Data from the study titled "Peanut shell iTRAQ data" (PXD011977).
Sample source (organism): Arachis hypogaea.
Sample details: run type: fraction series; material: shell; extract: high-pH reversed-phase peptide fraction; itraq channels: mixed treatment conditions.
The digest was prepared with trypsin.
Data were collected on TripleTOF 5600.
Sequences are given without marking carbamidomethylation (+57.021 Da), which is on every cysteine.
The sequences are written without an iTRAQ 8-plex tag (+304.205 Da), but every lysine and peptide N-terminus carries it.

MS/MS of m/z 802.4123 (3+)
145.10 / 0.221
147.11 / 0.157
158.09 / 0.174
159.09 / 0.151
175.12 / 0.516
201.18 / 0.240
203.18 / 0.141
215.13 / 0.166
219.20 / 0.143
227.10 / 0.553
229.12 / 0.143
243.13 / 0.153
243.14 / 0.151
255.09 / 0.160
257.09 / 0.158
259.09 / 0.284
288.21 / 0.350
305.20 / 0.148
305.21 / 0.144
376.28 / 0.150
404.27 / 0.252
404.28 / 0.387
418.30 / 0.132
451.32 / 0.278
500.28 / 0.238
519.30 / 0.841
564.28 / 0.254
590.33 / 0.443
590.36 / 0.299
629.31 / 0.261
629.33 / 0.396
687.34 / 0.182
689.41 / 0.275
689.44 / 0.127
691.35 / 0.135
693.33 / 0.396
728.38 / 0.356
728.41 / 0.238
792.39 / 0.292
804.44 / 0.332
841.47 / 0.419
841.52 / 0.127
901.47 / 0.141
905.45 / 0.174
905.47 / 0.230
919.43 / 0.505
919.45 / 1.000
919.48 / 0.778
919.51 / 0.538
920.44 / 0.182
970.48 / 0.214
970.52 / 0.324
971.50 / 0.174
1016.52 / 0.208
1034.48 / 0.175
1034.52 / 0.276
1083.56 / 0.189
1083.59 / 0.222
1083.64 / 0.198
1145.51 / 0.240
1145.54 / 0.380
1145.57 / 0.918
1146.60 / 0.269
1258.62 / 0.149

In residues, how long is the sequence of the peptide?
It has 18 residues.

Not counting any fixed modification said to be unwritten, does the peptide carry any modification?
Yes, namely oxidation on M15.

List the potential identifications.
VDAVDDPELLELVEM(ox)ELR
Est. probability: 99%
Could also be: none

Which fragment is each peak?
y1-NH3+ 158.09
y1+ 175.12
y2+ 288.21
intact tag 305.21
a1+ 376.28
b1+ 404.28
y4-CH4SO+ 500.28
b2+ 519.30
y4+ 564.28
b3+ 590.33
b4+ 689.41
y5+ 693.33
y6+ 792.39
b5+ 804.44
y7-CH4SO+ 841.47
b6-H2O+ 901.47
y7+ 905.47
b6+ 919.48
y8-CH4SO+ 970.52
b7+ 1016.52
y8+ 1034.52
y9-CH4SO+ 1083.59
b8+ 1145.57

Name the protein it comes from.
Elongation factor Tu (Ahy_B06g080075, A0A444YGW9), residues 194 to 211 (other genes whose proteins hold it: 2).

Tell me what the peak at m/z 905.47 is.
The peak at m/z 905.47 comes from y7+, that is, the last 7 residues (LVEMELR), charge 1+.